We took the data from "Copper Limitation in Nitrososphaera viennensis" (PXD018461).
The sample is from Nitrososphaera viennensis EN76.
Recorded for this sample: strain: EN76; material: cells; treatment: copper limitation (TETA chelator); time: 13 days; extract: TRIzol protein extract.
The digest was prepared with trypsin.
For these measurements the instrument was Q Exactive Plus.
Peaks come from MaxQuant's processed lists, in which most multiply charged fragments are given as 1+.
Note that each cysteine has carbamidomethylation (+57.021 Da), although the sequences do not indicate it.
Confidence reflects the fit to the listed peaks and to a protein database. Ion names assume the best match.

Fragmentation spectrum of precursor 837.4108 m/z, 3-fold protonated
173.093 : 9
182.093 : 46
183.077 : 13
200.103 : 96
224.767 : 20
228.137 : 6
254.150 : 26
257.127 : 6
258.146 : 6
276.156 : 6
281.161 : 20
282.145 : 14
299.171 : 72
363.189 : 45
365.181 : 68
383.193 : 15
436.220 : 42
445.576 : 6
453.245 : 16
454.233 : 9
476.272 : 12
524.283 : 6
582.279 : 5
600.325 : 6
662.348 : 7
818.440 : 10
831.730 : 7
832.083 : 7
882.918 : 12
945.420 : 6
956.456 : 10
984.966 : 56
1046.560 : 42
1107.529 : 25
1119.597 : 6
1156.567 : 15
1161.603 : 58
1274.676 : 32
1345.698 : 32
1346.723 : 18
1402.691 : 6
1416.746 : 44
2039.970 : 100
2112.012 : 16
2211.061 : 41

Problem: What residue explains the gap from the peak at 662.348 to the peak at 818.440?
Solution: Difference 156.092, in line with arginine (R) (residue mass 156.101).

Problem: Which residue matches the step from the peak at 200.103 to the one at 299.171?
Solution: Observed 99.068, residue mass 99.068, matched to valine (V).

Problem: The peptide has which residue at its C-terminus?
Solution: K = lysine.

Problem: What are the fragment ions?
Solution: {"276.156": "y2 +EK", "363.189": "y3 +S", "476.272": "y4 +L", "662.348": "y5 +W", "818.440": "y6 +R", "1046.560": "y8 +VE", "1161.603": "y9 +D", "1274.676": "y10 +I", "1345.698": "y11 +A", "1416.746": "y12 +A", "882.918": "y15++ +GCM", "956.456": "y16++ +F", "984.966": "y17++ +G", "2039.970": "y18 +A", "200.103": "b2 +QA", "299.171": "b3 +V", "258.146": "y2-H2O", "173.093": "y3-H2O++", "182.093": "b2-H2O", "183.077": "b2-NH3", "281.161": "b3-H2O", "282.145": "b3-NH3", "383.193": "b4-NH3", "453.245": "b5-H2O", "454.233": "b5-NH3", "524.283": "b6-H2O", "582.279": "b7-NH3", "945.420": "b10-H2O", "831.730": "p-NH3+++"}

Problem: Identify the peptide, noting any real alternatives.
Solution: QAVTAAGFGCMAAIDVERWLSEK (99%)

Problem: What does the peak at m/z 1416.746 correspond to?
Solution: For m/z 1416.746, the assignment is y12: the last 12 residues (AAIDVERWLSEK), charge 1+.

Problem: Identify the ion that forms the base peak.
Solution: m/z 2039.970, ion y18, the last 18 residues (AGFGCMAAIDVERWLSEK), charge 1+.

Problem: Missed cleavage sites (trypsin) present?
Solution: The chain stayed uncut after R18, which makes 1.